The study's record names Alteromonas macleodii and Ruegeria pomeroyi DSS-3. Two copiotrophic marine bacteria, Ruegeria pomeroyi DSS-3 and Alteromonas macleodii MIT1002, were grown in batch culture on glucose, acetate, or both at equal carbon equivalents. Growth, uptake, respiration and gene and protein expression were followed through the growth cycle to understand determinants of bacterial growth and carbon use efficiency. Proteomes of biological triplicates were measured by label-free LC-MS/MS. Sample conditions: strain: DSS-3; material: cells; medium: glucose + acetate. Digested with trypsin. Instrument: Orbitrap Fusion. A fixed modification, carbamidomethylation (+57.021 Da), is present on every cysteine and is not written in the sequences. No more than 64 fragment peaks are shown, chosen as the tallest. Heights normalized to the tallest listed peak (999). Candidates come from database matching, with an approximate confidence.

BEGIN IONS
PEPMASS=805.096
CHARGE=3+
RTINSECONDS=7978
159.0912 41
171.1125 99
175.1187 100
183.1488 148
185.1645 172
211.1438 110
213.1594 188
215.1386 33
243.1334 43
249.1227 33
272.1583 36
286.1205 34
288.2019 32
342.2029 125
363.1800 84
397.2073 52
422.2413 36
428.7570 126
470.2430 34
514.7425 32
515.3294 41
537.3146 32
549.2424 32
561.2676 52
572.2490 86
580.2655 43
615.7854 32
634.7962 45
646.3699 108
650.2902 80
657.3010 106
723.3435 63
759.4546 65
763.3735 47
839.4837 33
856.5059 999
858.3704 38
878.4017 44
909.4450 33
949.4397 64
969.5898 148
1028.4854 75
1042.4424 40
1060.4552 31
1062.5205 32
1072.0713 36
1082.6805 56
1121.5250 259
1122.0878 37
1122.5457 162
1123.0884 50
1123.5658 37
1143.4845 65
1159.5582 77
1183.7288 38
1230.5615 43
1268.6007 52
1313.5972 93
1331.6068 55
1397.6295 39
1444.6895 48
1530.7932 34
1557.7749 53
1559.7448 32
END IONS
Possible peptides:
- AVTGMERGPEMATLLPLMQVIR (very strong)
PTMs: none
Chemical formula: C104H181N29O30S3
Calculated mass: 2412.2691 Da
Matched intensity: 54%
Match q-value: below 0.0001
Species: Ruegeria pomeroyi
Measured neutral mass: 2412.266 Da
Order not shown by the fragments: A1-V2, G4-E10, Q19-V20
What each peak is: 171.1125 [b2] | 175.1187 [y1] | 183.1488 [int(LP-CO)] | 211.1438 [int(LP)] | 215.1386 [int(TL)] | 272.1583 [b3] | 288.2019 [y2] | 428.7570 [y7(2+)] | 470.2430 [int(PLMQ)] | 514.7425 [b10(2+)] | 515.3294 [y4] | 580.2655 [b11(2+)] | 615.7854 [b12(2+)] | 646.3699 [y5] | 657.3010 [b13-H2O(2+)] | 759.4546 [y6] | 839.4837 [y7-NH3] | 856.5059 [y7] | 969.5898 [y8] | 1028.4854 [b10] | 1082.6805 [y9] | 1122.0878 [y20(2+)] | 1183.7288 [y10] | 1230.5615 [b12] | 1313.5972 [b13-H2O] | 1331.6068 [b13] | 1444.6895 [b14] | 1557.7749 [b15]
Probably co-isolated: VLEFPDSVWDAFGK (2+, m/z 805.40): 213.1594 [b2] | 342.2029 [b3] | 422.2413 [y4] | 723.3435 [y6] | 909.4450 [y8] | 1121.5250 [y10] | 1268.6007 [y11] | 1397.6295 [y12]